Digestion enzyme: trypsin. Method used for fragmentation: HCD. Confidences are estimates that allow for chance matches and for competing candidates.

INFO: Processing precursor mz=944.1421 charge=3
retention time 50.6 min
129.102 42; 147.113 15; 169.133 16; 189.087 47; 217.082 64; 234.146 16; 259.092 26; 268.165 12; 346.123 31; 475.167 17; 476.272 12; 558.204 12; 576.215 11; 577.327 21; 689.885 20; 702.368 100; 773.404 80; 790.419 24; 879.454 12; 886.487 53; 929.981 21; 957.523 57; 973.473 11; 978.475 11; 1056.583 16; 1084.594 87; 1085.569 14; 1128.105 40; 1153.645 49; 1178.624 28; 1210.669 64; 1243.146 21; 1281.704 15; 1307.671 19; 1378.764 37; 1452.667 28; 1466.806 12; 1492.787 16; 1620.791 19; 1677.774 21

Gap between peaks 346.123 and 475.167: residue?
The residue mass of glutamate (E) is 129.043, which matches the gap of 129.044.

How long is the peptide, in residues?
27 residues.

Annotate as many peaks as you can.
y1 +K 147.113; y2 +S 234.146; y4 +LE 476.272; y6 +PE 702.368; y7 +A 773.404; y8 +I 886.487; y9 +A 957.523; y10 +V 1056.583; y11 +P 1153.645; y11^2 577.327; y12 +G 1210.669; y13 +A 1281.704; y14 +P 1378.764; y14^2 689.885; y15 +N 1492.787; y17^2 +HQ 879.454; y18^2 +T 929.981; y21^2 +PLV 1084.594; y22^2 +S 1128.105; y23^2 +T 1178.624; y24^2 +E 1243.146; y25^2 +E 1307.671; b2 +SE 217.082; b3 +E 346.123; b4 +E 475.167; b5 +T 576.215; b13 1452.667; b16 +PAG 1677.774; y1-H2O 129.102; b5-H2O 558.204; a2 189.087; internal-EE 259.092; internal-PVA 268.165

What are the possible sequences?
SEEETSPLVTHQNPAGPVAIAPELESK
How sure: 99%

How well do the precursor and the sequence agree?
Calc. m/z 944.1417, error +0.4 ppm.

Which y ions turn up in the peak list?
y1, y2, y4, y6, y7, y8, y9, y10, y11, y12, y13, y14, y15, y17, y18, y21, y22, y23, y24 and y25.

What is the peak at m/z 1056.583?
mz=1056.583; ion=y10; description=the last 10 residues (VAIAPELESK), charge 1+